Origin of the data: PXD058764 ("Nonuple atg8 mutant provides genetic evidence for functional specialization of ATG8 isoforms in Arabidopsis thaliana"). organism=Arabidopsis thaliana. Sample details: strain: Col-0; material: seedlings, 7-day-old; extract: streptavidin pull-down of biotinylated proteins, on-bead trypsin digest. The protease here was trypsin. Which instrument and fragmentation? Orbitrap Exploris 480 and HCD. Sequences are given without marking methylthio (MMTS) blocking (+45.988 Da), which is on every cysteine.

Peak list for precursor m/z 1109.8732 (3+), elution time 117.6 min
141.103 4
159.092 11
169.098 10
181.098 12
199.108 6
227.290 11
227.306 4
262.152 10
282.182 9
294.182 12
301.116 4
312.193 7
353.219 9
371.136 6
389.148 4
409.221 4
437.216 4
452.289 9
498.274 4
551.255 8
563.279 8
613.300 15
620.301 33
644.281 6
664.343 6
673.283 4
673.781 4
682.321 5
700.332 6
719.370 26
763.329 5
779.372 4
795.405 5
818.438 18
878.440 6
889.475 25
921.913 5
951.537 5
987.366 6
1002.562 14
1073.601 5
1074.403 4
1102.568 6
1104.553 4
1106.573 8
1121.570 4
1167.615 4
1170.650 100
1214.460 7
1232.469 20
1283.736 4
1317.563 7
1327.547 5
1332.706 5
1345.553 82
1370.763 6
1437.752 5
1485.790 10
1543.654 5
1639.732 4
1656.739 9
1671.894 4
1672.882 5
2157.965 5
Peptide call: ACTALGDHGDSSALPTLWDSLPAIAVVGGQSSGK
How sure: 0.98
Runners-up: none in contention
Modified residues: only the fixed ones; Error: +2.0 ppm; Matched intensity: 80%; Cleavages seen: 17 of 33
Identified fragments: 563.279: y6 | 620.301: y7 | 719.370: y8 | 818.438: y9 | 889.475: y10 | 1002.562: y11 | 1073.601: y12 | 1170.650: y13 | 1283.736: y14 | 1370.763: y15 | 1485.790: y16 | 987.366: b10 | 1074.403: b11 | 1232.469: b13 | 1345.553: b14 | 673.283: b14++ | 1543.654: b16 | 1656.739: b17 | 921.913: b18++ | 2157.965: b21 | 1214.460: b13-H2O | 1327.547: b14-H2O | 763.329: b16-H2O++ | 1317.563: a14 | 141.103: int PA-CO | 169.098: int PA | 181.098: int PT-H2O | 199.108: int PT | 282.182: int ALP | 294.182: int LPT-H2O | 312.193: int LPT | 353.219: int PAIA | 371.136: int WDS-H2O | 389.148: int WDS | 452.289: int PAIAV | 498.274: int PTLW | 613.300: int PTLWD | 700.332: int PTLWDS | 159.092: Imm-W | 673.781: b14++ M+1